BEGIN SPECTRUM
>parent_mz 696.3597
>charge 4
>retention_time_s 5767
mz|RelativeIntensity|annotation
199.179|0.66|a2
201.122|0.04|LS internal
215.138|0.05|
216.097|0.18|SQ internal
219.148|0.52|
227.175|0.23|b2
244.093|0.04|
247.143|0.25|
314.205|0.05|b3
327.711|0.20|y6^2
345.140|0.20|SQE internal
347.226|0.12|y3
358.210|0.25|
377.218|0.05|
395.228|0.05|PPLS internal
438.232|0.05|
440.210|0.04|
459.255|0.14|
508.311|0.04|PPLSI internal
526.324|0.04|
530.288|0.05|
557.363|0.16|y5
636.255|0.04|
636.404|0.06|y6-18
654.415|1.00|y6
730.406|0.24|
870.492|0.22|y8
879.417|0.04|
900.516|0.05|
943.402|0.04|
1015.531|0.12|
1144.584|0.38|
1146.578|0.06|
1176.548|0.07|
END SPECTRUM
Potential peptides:
#1 LLSQEIKDVNNDKDDGQSEPPLSIK [90%]
Modified residues: none
Error: +2.3 ppm
Matched intensity: 56%
Bonds covered: 6 of 24
Species: Saccharomyces cerevisiae
Neutral mass: 2781.410 Da
Residues whose order the peaks leave open: Q4-Q17, S18-E19, P21-L22, S23-K25

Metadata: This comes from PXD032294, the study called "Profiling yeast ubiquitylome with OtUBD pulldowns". Material from Saccharomyces cerevisiae was analysed. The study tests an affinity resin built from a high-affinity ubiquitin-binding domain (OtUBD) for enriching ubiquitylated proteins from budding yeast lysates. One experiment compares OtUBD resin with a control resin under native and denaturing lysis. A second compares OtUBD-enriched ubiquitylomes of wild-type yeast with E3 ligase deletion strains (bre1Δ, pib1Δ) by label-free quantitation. Recorded for this sample: material: whole cell lysate, affinity pulldown eluate; medium: YPD; time: mid-exponential phase. Digest: trypsin. Source instrument: Q Exactive.